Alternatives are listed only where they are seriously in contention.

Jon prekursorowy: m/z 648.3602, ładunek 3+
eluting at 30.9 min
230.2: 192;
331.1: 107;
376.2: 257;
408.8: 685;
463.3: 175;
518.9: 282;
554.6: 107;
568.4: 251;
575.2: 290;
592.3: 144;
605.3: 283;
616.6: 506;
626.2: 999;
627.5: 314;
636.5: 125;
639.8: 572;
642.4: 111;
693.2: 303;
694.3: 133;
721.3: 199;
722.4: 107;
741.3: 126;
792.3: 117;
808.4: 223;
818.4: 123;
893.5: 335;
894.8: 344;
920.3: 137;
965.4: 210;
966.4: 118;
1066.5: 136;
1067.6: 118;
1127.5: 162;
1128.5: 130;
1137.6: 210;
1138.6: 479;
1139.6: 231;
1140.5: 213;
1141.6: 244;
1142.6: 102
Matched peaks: [(376.2, "y1"), (408.8, "b4^2"), (463.3, "y2"), (518.9, "b6^2"), (568.4, "b7^2"), (575.2, "y3-NH3"), (592.3, "y3"), (626.2, "b8^2"), (642.4, "precursor-H2O^3"), (693.2, "y4"), (694.3, "y4 13C"), (741.3, "b10^2"), (808.4, "y5"), (1127.5, "y8"), (1128.5, "y8 13C")]
Proposed peptide: (tmt)-K(tmt)GGDGYVDTESK(tmt)
Confidence: 0.99
Theoretical neutral mass: 1942.0616 Da
Mass error: -1.5 ppm
Bonds covered: 7 of 11
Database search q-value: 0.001
Observed mass: 1942.059 Da

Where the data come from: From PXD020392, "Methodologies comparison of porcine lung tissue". Sample source (organism): Sus scrofa domesticus. The peptides come from proteins digested with trypsin. Fragmentation was carried out by CID, with Orbitrap Fusion Lumos as the instrument. Expect fragment mass errors of up to 0.5 m/z.